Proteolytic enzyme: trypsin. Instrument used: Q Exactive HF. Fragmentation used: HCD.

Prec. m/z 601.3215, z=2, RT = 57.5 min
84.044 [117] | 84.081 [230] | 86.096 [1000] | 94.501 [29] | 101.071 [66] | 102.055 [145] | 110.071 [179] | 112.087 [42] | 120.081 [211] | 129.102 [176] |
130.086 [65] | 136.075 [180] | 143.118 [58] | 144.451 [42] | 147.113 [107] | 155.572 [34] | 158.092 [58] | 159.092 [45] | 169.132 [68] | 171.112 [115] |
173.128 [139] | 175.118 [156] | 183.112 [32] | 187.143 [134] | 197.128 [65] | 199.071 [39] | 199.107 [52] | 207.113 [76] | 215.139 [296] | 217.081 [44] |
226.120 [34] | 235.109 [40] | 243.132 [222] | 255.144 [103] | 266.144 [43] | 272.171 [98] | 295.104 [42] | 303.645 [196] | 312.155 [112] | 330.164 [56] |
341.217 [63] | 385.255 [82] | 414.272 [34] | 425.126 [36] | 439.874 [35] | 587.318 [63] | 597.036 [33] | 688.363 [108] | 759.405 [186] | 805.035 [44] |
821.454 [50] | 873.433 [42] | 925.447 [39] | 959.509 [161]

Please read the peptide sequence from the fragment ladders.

The neutral mass of the precursor (m/z 601.3215, 2+) is 1200.628 Da.

y series read C-terminus first; origin at water plus a proton (19.018):
y1 175.118: +156.100 = R
y2 272.171: +97.053 = P
y3 385.255: +113.084 = L/I
y5 587.318: +202.063 = a gap (could be A + M, or D + S, in either order)
y6 688.363: +101.045 = T
y7 759.405: +71.042 = A
y9 959.509: +200.104 = a gap (could be L/I + S, or T + V, in either order)
How far from the last y ion to MH+? 242.13 = a gap (could be E + L/I, or K + N, in either order)

b ions read from the N-terminal end; the starting point is a proton (1.007):
b2 243.132: +242.125 = a gap (could be E + L/I, or K + N, in either order)
b3 330.164: +87.032 = S

Joining the ladders at b 330.164 and y 759.405: 113.07 = L/I

Putting the steps together: [242.125 Da]SLAT[202.063 Da]LPR. This is not a full sequence. Any L could be I.

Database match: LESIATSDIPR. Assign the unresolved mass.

242.125 = LE (calculated 242.127)
202.063 = SD (calculated 202.059)
The peptide's calculated mass is 1200.635 Da.

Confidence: very strong
Ions assigned:
86.096	imm(L/I)
215.139	a2
243.132	b2
759.405	y7
959.509	y9
175.118	y1
102.055	imm(E)
84.044	imm(E-18)
312.155	b3-18
688.363	y6
255.144	y2-17
272.171	y2
385.255	y3
587.318	y5
158.092	y1-17
330.164	b3
217.081	internal-ES
112.087	imm(R-17)
199.071	internal-ES-18